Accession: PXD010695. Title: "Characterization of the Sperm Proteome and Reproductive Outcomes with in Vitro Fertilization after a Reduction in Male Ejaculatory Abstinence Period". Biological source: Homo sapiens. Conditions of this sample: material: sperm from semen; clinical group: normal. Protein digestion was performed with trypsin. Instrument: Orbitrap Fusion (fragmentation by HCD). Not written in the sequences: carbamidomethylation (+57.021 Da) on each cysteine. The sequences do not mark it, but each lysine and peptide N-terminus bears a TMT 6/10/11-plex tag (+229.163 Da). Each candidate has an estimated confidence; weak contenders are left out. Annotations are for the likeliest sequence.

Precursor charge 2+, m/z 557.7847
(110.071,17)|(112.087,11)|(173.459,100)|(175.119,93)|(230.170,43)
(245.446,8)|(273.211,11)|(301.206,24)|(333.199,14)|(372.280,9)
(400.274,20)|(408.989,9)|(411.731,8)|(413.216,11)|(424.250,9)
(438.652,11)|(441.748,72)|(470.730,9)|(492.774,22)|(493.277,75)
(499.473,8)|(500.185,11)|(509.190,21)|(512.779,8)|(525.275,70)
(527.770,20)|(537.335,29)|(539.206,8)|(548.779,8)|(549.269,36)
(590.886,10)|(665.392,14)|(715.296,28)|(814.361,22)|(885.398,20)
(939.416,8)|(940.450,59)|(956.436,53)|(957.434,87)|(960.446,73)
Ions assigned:
175.119 → y1 +R
715.296 → y5
814.361 → y6 +V
301.206 → b1 +A
400.274 → b2 +V
537.335 → b3 +H
665.392 → b4 +Q
333.199 → b4++
413.216 → b5++ +C
940.450 → b6 +D
470.730 → b6++
273.211 → a1
372.280 → a2
548.779 → precursor-H2O++
549.269 → precursor-NH3++
110.071 → immonium H
112.087 → immonium R-NH3
230.170 → whole tag
ID: AVHQCDR
Assignment confidence: 0.98
Mods: only the fixed ones
Molecular formula: C42[13C]4H76N15[15N]O14S
Theoretical neutral mass: 1113.5552 Da
Intensity explained: 39%
Bond coverage: 6 of 6
Protein: Cytosolic Fe-S cluster assembly factor NUBP2 (NUBP2, Q9Y5Y2)
Order not shown by the fragments: none